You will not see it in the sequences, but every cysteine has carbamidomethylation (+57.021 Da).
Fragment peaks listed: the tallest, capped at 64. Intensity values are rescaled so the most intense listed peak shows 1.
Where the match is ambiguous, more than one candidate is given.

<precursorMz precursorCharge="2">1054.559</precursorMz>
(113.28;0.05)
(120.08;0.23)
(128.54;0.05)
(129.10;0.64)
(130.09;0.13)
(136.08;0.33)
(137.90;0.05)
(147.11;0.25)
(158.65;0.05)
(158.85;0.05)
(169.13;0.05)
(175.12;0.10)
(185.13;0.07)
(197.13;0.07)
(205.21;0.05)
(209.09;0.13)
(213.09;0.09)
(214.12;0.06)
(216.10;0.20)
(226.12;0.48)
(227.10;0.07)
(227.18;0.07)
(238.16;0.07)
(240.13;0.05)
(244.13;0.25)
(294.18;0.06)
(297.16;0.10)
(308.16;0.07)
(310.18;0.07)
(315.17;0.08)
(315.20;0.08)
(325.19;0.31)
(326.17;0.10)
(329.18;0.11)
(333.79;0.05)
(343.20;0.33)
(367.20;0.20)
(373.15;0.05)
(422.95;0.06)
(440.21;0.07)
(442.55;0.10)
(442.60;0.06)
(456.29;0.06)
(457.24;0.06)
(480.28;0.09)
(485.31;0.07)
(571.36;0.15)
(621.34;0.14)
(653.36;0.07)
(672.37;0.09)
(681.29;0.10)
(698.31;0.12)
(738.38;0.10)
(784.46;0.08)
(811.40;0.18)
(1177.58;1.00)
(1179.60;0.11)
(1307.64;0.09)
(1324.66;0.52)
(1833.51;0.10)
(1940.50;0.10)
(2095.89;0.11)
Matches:
* DKVNTLIFPDLNSGNIGYK - 99%
Mods: none | Formula: C95H150N24O30 | Matched intensity: 71% | Cleavages seen: 10 of 18 | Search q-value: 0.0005 | Precursor neutral mass: 2107.103 Da
Peak labels:
(113.28;0.05) (unassigned)
(120.08;0.23) (immonium F)
(128.54;0.05) (unassigned)
(129.10;0.64) (y1-H2O)
(130.09;0.13) (y1-NH3)
(136.08;0.33) (immonium Y)
(137.90;0.05) (unassigned)
(147.11;0.25) (y1)
(158.65;0.05) (unassigned)
(158.85;0.05) (unassigned)
(169.13;0.05) (unassigned)
(175.12;0.10) (unassigned)
(185.13;0.07) (unassigned)
(197.13;0.07) (unassigned)
(205.21;0.05) (unassigned)
(209.09;0.13) (unassigned)
(213.09;0.09) (int. PD)
(214.12;0.06) (int. VN)
(216.10;0.20) (int. NT)
(226.12;0.48) (b2-H2O)
(227.10;0.07) (b2-NH3)
(227.18;0.07) (int. LI)
(238.16;0.07) (unassigned)
(240.13;0.05) (unassigned)
(244.13;0.25) (b2)
(294.18;0.06) (unassigned)
(297.16;0.10) (int. VNT-H2O)
(308.16;0.07) (unassigned)
(310.18;0.07) (y2)
(315.17;0.08) (int. VNT)
(315.20;0.08) (a3)
(325.19;0.31) (b3-H2O)
(326.17;0.10) (b3-NH3)
(329.18;0.11) (int. NTL)
(333.79;0.05) (unassigned)
(343.20;0.33) (b3)
(367.20;0.20) (y3)
(373.15;0.05) (int. NSGN)
(422.95;0.06) (unassigned)
(440.21;0.07) (b4-NH3)
(442.55;0.10) (unassigned)
(442.60;0.06) (unassigned)
(456.29;0.06) (unassigned)
(457.24;0.06) (b4)
(480.28;0.09) (y4)
(485.31;0.07) (unassigned)
(571.36;0.15) (unassigned)
(621.34;0.14) (unassigned)
(653.36;0.07) (b6-H2O)
(672.37;0.09) (unassigned)
(681.29;0.10) (unassigned)
(698.31;0.12) (unassigned)
(738.38;0.10) (y7)
(784.46;0.08) (b7)
(811.40;0.18) (unassigned)
(1177.58;1.00) (y11)
(1179.60;0.11) (unassigned)
(1307.64;0.09) (y12-NH3)
(1324.66;0.52) (y12)
(1833.51;0.10) (unassigned)
(1940.50;0.10) (unassigned)
(2095.89;0.11) (unassigned)

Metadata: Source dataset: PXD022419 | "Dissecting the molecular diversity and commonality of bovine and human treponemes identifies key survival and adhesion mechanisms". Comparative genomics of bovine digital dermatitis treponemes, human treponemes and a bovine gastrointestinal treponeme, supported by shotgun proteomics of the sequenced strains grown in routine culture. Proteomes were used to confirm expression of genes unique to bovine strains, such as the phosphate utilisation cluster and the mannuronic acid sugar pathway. Conditions of this sample: organism: Treponema sp. T19; material: cell pellet. Enzyme: trypsin. The measurements were made on Q Exactive.